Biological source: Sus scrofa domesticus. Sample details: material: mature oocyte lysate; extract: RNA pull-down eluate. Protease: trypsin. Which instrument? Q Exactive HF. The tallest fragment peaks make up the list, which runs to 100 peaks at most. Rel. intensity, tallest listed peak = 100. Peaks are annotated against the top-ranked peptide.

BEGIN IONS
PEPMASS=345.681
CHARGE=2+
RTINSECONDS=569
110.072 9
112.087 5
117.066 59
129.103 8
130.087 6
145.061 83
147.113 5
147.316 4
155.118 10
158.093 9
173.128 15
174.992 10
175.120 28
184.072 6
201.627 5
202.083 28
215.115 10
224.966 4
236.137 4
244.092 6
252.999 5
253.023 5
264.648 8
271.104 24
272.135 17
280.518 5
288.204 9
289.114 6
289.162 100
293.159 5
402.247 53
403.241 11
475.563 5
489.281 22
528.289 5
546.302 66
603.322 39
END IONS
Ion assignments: 112.087 is imm. R-NH3, 117.066 is a2, 145.061 is b2, 158.093 is y1-NH3, 175.120 is y1, 184.072 is b3-H2O, 201.627 is y4++, 202.083 is b3, 215.115 is y2-NH3, 236.137 is y5-H2O++, 264.648 is y6-H2O++, 271.104 is b4-H2O, 272.135 is y3-NH3, 289.114 is b4, 289.162 is y3, 293.159 is y7-H2O++, 402.247 is y4, 489.281 is y5, 528.289 is y6-H2O, 546.302 is y6, 603.322 is y7
Shortlist:
1) SGGSIGGR - 0.99
Modifications: none
Chemical formula: C26H47N11O11
Protein match: Keratin, type II cytoskeletal 1 (KRT1, P04264)
Taxon: Homo sapiens
Order not shown by the fragments: none